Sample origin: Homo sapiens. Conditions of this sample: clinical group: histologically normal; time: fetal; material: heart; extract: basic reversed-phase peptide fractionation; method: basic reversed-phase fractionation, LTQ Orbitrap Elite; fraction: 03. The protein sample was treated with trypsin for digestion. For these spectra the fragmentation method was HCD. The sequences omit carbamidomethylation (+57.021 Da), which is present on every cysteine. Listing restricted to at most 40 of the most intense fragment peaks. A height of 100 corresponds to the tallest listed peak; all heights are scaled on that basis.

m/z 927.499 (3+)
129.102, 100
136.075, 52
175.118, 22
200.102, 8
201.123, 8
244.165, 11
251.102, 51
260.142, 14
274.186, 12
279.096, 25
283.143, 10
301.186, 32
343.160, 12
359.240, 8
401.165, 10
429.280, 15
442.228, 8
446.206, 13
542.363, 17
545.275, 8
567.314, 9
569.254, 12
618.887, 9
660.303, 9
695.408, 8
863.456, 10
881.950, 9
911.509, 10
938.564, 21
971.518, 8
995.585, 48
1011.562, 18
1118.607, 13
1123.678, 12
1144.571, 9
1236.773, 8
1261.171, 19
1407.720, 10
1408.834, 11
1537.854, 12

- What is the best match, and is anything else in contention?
  1. MKGEVDVSLANVEGDLKGPALDIKGPK (high, 99%)

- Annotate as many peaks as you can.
  y1-H2O	129.102
internal SL	201.123
y2	244.165
b2	260.142
y3	301.186
internal NVE	343.160
internal GEVD	401.165
y4	429.280
b4	446.206
y5	542.363
b5	545.275
y12²⁺	618.887
b6	660.303
y18²⁺	911.509
y9	938.564
y10	995.585
y20²⁺	1011.562
y22²⁺	1118.607
y11	1123.678
b11	1144.571
y12	1236.773
y25²⁺	1261.171
y14	1408.834
y15	1537.854